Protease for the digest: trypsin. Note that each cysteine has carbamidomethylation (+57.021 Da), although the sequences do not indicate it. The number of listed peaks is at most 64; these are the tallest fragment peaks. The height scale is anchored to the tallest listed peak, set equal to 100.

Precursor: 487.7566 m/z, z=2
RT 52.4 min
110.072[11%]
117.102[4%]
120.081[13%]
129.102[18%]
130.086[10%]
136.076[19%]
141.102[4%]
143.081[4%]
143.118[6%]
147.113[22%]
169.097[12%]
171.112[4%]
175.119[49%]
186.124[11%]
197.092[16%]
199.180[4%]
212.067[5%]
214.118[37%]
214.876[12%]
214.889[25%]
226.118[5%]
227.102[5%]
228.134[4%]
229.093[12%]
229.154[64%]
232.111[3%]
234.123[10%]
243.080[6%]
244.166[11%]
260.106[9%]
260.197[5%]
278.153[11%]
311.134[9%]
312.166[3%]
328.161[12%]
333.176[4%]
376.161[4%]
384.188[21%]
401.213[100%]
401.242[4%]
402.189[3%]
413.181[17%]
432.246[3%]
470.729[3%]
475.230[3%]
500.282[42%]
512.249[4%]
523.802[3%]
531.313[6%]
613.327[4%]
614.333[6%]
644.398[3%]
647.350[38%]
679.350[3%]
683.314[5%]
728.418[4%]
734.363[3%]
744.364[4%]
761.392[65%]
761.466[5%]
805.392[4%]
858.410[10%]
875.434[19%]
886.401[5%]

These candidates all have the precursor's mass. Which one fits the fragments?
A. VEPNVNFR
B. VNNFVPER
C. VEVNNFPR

B (VNNFVPER).

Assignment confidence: firm, 99%
Identified fragments: {"175.119": "y1 +R", "401.213": "y3 +PE", "500.282": "y4 +V", "647.350": "y5 +F", "761.392": "y6 +N", "875.434": "y7 +N", "214.118": "b2 +VN", "328.161": "b3 +N", "475.230": "b4 +F", "384.188": "y3-NH3", "744.364": "y6-NH3", "858.410": "y7-NH3", "197.092": "b2-NH3", "311.134": "b3-NH3", "186.124": "a2", "227.102": "internal PE", "229.093": "internal NN", "376.161": "internal NNF", "120.081": "immonium F"}